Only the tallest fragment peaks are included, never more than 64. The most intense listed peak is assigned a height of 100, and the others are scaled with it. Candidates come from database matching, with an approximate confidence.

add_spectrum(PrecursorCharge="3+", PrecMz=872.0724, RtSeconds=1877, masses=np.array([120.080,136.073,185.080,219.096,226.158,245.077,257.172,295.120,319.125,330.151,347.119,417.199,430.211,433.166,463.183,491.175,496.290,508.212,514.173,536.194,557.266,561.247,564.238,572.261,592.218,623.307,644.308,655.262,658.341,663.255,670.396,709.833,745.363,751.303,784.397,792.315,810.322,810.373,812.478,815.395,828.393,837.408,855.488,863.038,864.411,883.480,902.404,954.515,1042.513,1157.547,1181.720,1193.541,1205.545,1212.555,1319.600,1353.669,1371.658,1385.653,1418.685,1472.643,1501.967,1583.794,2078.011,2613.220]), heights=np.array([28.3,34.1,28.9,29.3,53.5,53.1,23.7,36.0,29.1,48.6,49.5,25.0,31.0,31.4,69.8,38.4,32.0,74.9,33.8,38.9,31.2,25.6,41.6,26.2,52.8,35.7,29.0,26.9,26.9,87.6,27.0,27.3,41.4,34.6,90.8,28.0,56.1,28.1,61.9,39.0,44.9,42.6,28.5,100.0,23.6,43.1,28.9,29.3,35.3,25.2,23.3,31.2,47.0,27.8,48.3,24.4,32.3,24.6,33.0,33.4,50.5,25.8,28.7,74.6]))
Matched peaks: 508.212: a5, 463.183: y4, 810.322: y7, 245.077: b2, 1319.600: b12, 1205.545: b11, 837.408: b16-H2O²⁺, 745.363: b14²⁺, 536.194: b5, 1042.513: b10, 136.073: Imm-Y, 1472.643: b14-NH3, 1418.685: b13, 219.096: y2, 120.080: Imm-F, 792.315: y7-H2O, 709.833: b13²⁺
Proposed peptide: DESGFPKPPSYNVATTLPSYDEAE
Chance of being right: 0.90
Chemical formula: C116H168N26O43 | Theoretical neutral mass: 2613.1759 Da | Precursor mass error: +7.5 ppm | Share of listed intensity explained: 29% | Bonds covered: 10 of 23 | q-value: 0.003 | From protein: NEDD4 family-interacting protein 1 (NDFIP1, Q9BT67)

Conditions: The sample originates from Homo sapiens. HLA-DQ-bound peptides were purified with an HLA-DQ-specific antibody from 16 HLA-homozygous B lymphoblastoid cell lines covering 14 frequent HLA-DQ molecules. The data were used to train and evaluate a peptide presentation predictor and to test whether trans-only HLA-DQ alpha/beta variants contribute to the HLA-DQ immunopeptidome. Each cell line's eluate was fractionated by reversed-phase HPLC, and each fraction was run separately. Data were acquired on peptides that had not been treated with a protease. MS used: TripleTOF 5600.